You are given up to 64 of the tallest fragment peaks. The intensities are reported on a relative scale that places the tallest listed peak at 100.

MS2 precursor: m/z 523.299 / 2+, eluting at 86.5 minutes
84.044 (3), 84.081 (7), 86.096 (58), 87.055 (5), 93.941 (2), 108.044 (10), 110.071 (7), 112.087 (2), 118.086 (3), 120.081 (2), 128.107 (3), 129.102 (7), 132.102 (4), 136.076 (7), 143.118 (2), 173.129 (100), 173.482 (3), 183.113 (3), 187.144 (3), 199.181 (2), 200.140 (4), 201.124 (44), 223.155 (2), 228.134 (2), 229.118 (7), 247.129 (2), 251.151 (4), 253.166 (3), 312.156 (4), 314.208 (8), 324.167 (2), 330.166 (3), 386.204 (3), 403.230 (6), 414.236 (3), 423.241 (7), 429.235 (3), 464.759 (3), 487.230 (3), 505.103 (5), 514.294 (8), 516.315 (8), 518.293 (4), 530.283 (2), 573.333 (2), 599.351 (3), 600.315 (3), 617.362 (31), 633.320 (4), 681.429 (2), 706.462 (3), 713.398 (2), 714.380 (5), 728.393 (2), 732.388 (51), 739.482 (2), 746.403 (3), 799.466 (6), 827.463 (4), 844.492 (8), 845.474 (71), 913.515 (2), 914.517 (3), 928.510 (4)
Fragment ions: 118.09 y1+ | 247.13 y2+ | 403.23 y3+ | 516.32 y4+ | 617.36 y5+ | 732.39 y6+ | 845.47 y7+ | 423.24 y7++ | 201.12 b2+ | 314.21 b3+ | 429.24 b4+ | 530.28 b5+ | 799.47 b7+ | 928.51 b8+ | 464.76 b8++ | 229.12 y2-H2O+ | 386.20 y3-NH3+ | 599.35 y5-H2O+ | 714.38 y6-H2O+ | 827.46 y7-H2O+ | 414.24 y7-H2O++ | 183.11 b2-H2O+ | 173.13 a2+ | 514.29 precursor-H2O++ | 312.16 internal-LDT-H2O | 330.17 internal-LDT | 84.04 E-H2O immonium | 86.10 L/I immonium | 112.09 R-NH3 immonium
Peptide: SLLDTLREV
Reliability: confident, 99%
Competing matches: nothing close
Modified residues: none | Elemental formula: C45H80N12O16 | Share of listed intensity explained: 77% | Protein's organism: Homo sapiens | Stretches of unproven order: S1-L2

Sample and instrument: organism=Homo sapiens. Sample conditions: run type: fraction series; strain: SK-N-MC expressing HLA-A*02:01; material: cells; health: Ewing sarcoma; treatment: interferon gamma; dose: 100 IU/mL; time: 24 h; extract: HLA class I peptides (bb7.2 immunoprecipitation); fraction: 8. Protease: none. The instrument in this experiment was Orbitrap Fusion; ions were fragmented by HCD.